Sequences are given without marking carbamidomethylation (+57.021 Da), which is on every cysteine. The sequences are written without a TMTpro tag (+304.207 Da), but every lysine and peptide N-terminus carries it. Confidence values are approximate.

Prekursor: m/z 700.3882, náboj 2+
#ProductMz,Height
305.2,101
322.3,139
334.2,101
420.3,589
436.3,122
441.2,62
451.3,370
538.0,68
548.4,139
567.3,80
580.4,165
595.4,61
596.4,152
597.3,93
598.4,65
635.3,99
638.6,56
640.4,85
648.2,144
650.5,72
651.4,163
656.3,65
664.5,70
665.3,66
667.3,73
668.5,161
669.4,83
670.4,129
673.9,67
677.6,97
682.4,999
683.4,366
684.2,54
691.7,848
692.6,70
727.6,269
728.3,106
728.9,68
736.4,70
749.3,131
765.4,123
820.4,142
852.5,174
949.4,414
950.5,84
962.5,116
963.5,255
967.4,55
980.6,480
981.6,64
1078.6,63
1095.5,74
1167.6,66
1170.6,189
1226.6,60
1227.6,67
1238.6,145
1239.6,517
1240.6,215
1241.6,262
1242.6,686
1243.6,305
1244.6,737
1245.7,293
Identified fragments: y1 +K at 451.3 | y2 +E at 580.4 | y3 +A at 651.4 | y4 +N at 765.4 | y5 +S at 852.5 | y6 +Q at 980.6 | b1 +D at 420.3 | b2 +Q at 548.4 | b3 +S at 635.3 | b4 +N at 749.3 | b5 +A at 820.4 | b6 +E at 949.4 | y6-H2O at 962.5 | y6-NH3 at 963.5 | prec-H2O++ at 691.7 | b6 iso1 at 950.5 | y6 iso1 at 981.6
Likeliest peptide: DQSNAEK [confident]
Monoisotopic mass: 1398.7600 Da
Precursor error: +1.3 ppm
Share of listed intensity explained: 35%
Backbone bonds with an ion: 6 of 6
Protein: Oxysterol-binding protein-related protein 9 (OSBPL9, Q96SU4)
Residues whose order the peaks leave open: none

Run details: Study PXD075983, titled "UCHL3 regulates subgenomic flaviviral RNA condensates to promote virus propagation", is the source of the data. The sample under study is from Homo sapiens. The sample: strain: HEK293; material: streptavidin pulldown of cell lysate; extract: biotinylated proteins (BASU proximity labelling, streptavidin enrichment); mixed conditions: ZIKV sfRNA-BoxB or control RNA motif, Zika virus or mock infection. Proteolysis: trypsin. Fragmentation: CID; instrument: Q Exactive HF. Low-resolution MS/MS; allow 0.5 m/z on fragment masses.